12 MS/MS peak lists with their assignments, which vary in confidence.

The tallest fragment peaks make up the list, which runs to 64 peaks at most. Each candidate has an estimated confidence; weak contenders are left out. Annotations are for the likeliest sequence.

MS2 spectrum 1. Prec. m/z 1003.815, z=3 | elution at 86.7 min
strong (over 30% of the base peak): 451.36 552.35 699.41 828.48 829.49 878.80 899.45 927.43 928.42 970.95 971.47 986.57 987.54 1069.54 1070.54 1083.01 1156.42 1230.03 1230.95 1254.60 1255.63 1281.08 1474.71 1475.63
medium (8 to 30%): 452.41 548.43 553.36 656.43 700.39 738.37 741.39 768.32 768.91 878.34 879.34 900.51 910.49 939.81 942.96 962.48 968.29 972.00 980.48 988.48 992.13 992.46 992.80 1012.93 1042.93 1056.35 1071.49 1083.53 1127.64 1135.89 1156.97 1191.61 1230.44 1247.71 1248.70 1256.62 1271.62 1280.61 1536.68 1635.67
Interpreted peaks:
699.41,y3+
1069.54,b7+
986.57,y6+
1254.60,b9+
1255.63,b9+ 13C
927.43,b5+
828.48,y4+
451.36,y1+
552.35,y2+
878.80,y13++
987.54,y6+ 13C
1230.03,b20++
1474.71,b11+
1156.42,b19++
829.49,y4+ 13C
899.45,y5+
1475.63,b11+ 13C
970.95,y15++
700.39,y3+ 13C
910.49,b14++
1012.93,b16++
1247.71,y9+
553.36,y2+ 13C
980.48,b6-H2O+
741.39,b4+
900.51,y5+ 13C
1056.35,b17++
452.41,y1+ 13C
768.32,y11++
656.43,b10++
Candidate peptides: {"(tmtpro)-SDFSWAAGQGYC(cam)QGGFSAEFTK(tmtpro)": "99%"}
Modifications: a TMTpro tag on the N-terminus, carbamidomethylation on C12 and a TMTpro tag on K22
Species: Homo sapiens
Residues whose order the peaks leave open: S1-S4, G8-Q9, C12-Q13, G15-F16

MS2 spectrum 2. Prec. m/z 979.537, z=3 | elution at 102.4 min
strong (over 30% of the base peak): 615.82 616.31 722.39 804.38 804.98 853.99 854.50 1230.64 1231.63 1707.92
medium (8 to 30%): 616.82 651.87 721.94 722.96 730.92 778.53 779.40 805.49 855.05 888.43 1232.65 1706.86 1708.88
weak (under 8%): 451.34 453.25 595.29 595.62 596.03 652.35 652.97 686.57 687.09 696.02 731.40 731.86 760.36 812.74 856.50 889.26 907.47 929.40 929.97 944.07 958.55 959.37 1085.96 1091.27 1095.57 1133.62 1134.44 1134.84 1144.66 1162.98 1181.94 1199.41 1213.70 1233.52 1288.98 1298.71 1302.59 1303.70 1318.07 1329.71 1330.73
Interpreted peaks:
1230.64,y11+
616.31,y11++
853.99,b14++
804.38,b13++
721.94,b12-H2O++
1706.86,b14+
778.53,y7+
730.92,b12++
651.87,b10++
779.40,y7+ 13C
453.25,y4-H2O+
1329.71,y12+
1213.70,y11-NH3+
1133.62,y10+
1302.59,b10+
760.36,y7-H2O+
907.47,y8+
Candidate peptides: {"(tmtpro)-LVAGSTDQLLSAFVPPEEPPLQPAR": "90%"}
Modifications: a TMTpro tag on the N-terminus
Species: Homo sapiens
Residues whose order the peaks leave open: L1-L10, S11-A12, P16-E17, P19-R25

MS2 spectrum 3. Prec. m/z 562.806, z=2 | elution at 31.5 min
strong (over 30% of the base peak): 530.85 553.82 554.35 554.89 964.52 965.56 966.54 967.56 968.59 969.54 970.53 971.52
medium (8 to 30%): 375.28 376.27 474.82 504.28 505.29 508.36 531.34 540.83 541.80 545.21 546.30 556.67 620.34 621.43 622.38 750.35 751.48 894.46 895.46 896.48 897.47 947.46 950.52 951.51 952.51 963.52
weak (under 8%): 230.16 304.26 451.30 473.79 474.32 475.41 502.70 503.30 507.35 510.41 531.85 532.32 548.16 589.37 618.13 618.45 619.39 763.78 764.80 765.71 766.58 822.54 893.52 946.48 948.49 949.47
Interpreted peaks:
553.82,precursor-H2O++
950.52,b7+
375.28,y7++
951.51,b7+ 13C
376.27,b1+ or y4+
620.34,b3+
893.52,b6+
618.13,y6-H2O+
Candidate peptides: {"(tmtpro)-AIMEGSGR": "55%", "(tmtpro)-M(ox)GLEAQR": "5%", "something unlisted": "40%"}
The fragments do not clearly separate these candidates.

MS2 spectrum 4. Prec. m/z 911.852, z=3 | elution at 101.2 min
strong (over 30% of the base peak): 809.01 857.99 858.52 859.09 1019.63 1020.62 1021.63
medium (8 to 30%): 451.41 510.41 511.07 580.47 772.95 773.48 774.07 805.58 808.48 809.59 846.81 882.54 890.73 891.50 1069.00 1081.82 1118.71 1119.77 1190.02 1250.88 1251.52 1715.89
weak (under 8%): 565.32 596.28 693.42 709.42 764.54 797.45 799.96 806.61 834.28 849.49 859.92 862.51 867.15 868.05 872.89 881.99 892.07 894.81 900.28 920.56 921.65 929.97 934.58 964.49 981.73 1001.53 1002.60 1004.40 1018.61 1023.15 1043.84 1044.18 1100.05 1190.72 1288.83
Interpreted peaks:
1019.63,y6+
808.48,b13++
510.41,y6++
451.41,y1+
891.50,a5+
772.95,b12++
580.47,y2+
1190.02,y8+
1118.71,y7+
693.42,y3+
565.32,b2+
934.58,y16-H2O++
Candidate peptides: {"(tmtpro)-FLPWATPGLEGAAVPQTLEK(tmtpro)": "90%"}
Modifications: a TMTpro tag on the N-terminus and a TMTpro tag on K20
Species: Homo sapiens
Residues whose order the peaks leave open: F1-L2, P3-A12, P15-T17

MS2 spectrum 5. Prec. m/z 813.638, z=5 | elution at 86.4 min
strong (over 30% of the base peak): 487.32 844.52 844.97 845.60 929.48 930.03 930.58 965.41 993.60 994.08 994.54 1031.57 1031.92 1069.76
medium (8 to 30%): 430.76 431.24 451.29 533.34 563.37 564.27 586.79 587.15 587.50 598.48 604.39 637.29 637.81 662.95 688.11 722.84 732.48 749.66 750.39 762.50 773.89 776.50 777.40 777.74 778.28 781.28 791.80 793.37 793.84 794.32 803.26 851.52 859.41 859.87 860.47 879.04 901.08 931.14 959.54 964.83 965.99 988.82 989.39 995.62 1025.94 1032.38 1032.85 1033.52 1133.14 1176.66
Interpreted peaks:
844.52,y7+
993.60,y15++
929.48,y14++
860.47,b5+
604.39,b3+
732.48,b4+
533.34,b2+
Candidate peptides: {"(tmtpro)-DIAQQLQATC(cam)TSLGSSIQGLPTNVK(tmtpro)DQVQQAR": "90%"}
Modifications: a TMTpro tag on the N-terminus, carbamidomethylation on C10 and a TMTpro tag on K25
Species: Homo sapiens
Residues whose order the peaks leave open: D1-I2, L6-I17, G19-K25, D26-R32

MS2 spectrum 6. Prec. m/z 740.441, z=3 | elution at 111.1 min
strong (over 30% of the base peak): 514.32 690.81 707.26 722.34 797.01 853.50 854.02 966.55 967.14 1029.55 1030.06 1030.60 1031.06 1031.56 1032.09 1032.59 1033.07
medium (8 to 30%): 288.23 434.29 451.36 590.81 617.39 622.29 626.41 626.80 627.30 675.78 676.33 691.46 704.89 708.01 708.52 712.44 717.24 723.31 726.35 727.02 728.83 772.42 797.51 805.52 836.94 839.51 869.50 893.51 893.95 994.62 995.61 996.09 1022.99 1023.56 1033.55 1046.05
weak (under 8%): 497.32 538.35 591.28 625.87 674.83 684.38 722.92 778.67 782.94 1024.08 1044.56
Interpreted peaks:
853.50,b9++
966.55,b11++
797.01,b8++
514.32,y4+
288.23,y2+
676.33,b3+
627.30,y5+
1022.99,b12++
805.52,b4+
708.01,y9++
772.42,y10++
675.78,b6++
836.94,y11++
434.29,b1+
869.50,y7+
497.32,y4-NH3+
Candidate peptides: {"(tmtpro)-EIEELK(tmtpro)ELLPEIR": "99%"}
Modifications: a TMTpro tag on the N-terminus and a TMTpro tag on K6
Species: Homo sapiens
Residues whose order the peaks leave open: L5-K6, E7-L8, P10-E11

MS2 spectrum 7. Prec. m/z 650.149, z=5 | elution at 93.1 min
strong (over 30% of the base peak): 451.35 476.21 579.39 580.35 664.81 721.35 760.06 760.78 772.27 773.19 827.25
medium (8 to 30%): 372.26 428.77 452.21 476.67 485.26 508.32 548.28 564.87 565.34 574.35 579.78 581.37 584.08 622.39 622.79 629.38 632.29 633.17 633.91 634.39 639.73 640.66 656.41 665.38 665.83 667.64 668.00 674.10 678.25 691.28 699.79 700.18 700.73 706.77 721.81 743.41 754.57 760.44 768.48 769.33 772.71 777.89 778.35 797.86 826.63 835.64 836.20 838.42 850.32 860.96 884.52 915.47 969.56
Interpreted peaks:
451.35,y1+
580.35,y2+
721.35,b10++
760.06,y14+++
835.64,b12++
452.21,y1+ 13C
769.33,b4+
915.47,y5+
743.41,y3+
656.41,b3+
581.37,y2+ 13C
777.89,b11++
838.42,b5-H2O+
969.56,b6+
Candidate peptides: {"(tmtpro)-MYGISLC(cam)QAILDETK(tmtpro)GDYEK(tmtpro)": "99%"}
Modifications: a TMTpro tag on the N-terminus, carbamidomethylation on C7, a TMTpro tag on K15 and a TMTpro tag on K20
Species: Homo sapiens
Residues whose order the peaks leave open: M1-G3, S5-L6, C7-I10, E13-K15, G16-D17

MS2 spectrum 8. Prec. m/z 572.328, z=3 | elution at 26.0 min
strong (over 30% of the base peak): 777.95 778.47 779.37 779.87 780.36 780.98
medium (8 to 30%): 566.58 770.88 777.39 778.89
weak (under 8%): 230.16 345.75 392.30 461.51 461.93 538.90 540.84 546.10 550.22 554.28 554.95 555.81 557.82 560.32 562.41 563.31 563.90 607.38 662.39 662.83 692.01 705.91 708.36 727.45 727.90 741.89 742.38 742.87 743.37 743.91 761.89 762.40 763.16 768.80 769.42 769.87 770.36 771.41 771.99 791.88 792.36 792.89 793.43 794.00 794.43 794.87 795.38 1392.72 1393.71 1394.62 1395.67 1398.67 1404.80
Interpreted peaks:
566.58,precursor-H2O+++
770.88,b9++
554.95,y7++
692.01,b7++
727.45,b8++
607.38,b3+
Candidate peptides: {"(tmtpro)-SSQTQNK(tmtpro)ASR": "90%"}
Modifications: a TMTpro tag on the N-terminus and a TMTpro tag on K7
Residues whose order the peaks leave open: S1-Q3, T4-K7

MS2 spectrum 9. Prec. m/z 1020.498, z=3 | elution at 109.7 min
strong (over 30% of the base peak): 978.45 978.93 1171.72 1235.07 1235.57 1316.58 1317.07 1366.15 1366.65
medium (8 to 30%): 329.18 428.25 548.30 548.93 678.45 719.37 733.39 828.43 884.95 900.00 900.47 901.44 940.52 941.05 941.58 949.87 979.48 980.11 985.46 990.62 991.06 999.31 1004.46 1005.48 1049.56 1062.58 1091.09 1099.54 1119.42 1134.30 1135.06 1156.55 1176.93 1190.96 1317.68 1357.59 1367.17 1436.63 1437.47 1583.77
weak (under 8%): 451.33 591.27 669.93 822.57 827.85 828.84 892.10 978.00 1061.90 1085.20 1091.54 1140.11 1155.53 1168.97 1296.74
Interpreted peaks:
1366.15,b22++
1316.58,b21++
1235.57,b20++
329.18,y3+
428.25,y4+
719.37,y7+
1004.46,b6+
1436.63,b10+
1005.48,b6+ 13C
1119.42,b7+
1583.77,b11+
1437.47,b10+ 13C
985.46,b14++
548.30,b2+
591.27,y5+
892.10,b13++
1091.54,y11+
1085.20,b16++
Candidate peptides: {"(tmtpro)-QDAQQEDFGIFQAWAEATGAYVPGR": "90%"}
Modifications: a TMTpro tag on the N-terminus
Species: Homo sapiens
Residues whose order the peaks leave open: Q1-D2, A3-E6, F8-I10, Q12-A13, A15-E16, A17-T18, G19-A20, P23-R25

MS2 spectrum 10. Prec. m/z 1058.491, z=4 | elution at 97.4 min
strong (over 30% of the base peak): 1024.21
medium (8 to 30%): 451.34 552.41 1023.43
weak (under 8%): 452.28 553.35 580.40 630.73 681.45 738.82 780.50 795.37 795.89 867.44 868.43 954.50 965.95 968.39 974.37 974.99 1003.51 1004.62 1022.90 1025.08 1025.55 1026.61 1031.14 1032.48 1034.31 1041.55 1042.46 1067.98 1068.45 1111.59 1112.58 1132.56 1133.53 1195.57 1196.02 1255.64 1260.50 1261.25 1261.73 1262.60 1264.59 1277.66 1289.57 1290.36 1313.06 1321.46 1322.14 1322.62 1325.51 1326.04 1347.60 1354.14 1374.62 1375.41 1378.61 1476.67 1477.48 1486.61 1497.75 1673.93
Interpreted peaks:
451.34,y1+
552.41,y2+
867.44,y5+
681.45,y3+
1132.56,b7+
1003.51,b6+
868.43,y5+ 13C
1004.62,b6+ 13C
553.35,y2+ 13C
795.37,b11++
1031.14,b15++
452.28,y1+ 13C
1195.57,b18++
1476.67,b10+
738.82,b10++
1347.60,b9+
Candidate peptides: {"(ac)-ADIDNK(tmtpro)EQSELDQDLDDVEEVEEEETGEETK(tmtpro)": "99%"}
Modifications: acetylation on the N-terminus, a TMTpro tag on K6 and a TMTpro tag on K31
Species: Homo sapiens
Residues whose order the peaks leave open: A1-K6, Q8-S9, D12-L15, D16-V18, E19-T26, G27-E28

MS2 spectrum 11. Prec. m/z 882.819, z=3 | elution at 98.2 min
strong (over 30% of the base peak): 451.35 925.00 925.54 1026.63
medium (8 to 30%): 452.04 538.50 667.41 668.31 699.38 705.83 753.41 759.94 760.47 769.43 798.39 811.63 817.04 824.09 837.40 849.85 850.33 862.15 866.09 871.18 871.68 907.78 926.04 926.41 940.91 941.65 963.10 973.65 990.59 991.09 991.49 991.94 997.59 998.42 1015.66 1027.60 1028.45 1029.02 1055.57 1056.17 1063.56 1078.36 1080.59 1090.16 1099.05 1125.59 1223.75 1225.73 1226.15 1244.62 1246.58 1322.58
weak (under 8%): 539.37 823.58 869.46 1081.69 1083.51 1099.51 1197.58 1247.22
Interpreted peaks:
451.35,y1+
1026.63,b6+
925.00,b14++
1027.60,b6+ 13C
667.41,y3+
538.50,y2+
798.39,y4+
990.59,b15++
997.59,y6+
753.41,b4+
668.31,y3+ 13C
998.42,y6+ 13C
759.94,b11-H2O++
1029.02,y15++
1197.58,y8+
539.37,y2+ 13C
869.46,y5+
Candidate peptides: {"(tmtpro)-TLAYC(cam)IPVVQSLQAMESK(tmtpro)": "99%"}
Modifications: a TMTpro tag on the N-terminus, carbamidomethylation on C5 and a TMTpro tag on K18
Species: Homo sapiens
Residues whose order the peaks leave open: T1-A3, C5-I6, P7-Q10, S11-L12

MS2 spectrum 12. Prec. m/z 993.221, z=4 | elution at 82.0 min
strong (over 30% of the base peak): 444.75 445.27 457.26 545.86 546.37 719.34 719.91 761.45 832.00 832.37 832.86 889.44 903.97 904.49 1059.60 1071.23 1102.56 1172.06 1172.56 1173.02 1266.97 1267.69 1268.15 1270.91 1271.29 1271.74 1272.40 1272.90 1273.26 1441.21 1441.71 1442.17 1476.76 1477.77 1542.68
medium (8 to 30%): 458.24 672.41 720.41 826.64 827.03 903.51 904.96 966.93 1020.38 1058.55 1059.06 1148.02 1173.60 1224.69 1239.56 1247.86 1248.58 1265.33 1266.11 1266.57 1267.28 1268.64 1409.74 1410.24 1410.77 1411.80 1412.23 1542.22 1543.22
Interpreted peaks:
1172.06,b27+++
457.26,y4+
545.86,y9++
832.37,y21+++
1441.21,b22++
719.34,y12++
761.45,b4+
1266.97,b19++
1476.76,b10+
1477.77,b10+ 13C
889.44,b5+
1266.11,b30+++
1248.58,b8+
1542.22,b24++
1020.38,y17++
1247.86,y21++
966.93,b14++
458.24,y4+ 13C
Candidate peptides: {"(tmtpro)-NLNDQVLFIDQGNRPLFEDMTDSDC(cam)RDNAPR": "90%"}
Modifications: a TMTpro tag on the N-terminus and carbamidomethylation on C25
Species: Homo sapiens
Residues whose order the peaks leave open: N1-D4, V6-F8, I9-D10, Q11-R14, P15-D19, M20-D22, S23-D24, C25-D27, N28-P30

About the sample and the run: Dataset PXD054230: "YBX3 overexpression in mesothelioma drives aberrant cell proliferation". Material from Homo sapiens was analysed. OOPS (AGPC phase partition) interfaces and inputs solubilised in RapiGest, reduced, alkylated, trypsin digested, TMTpro labelled, high-pH reverse-phase fractionated; nano-LC C18 on Orbitrap Eclipse, DDA with TMT MS2/MS3. Recorded for this sample: material: cultured cells; mixed conditions: mesothelioma patient-derived cell lines 7T, 8T, 13T and healthy primary control cells. The sample was digested using trypsin. Ion dissociation was performed by CID. MS2 resolution: low (0.5 m/z tolerance).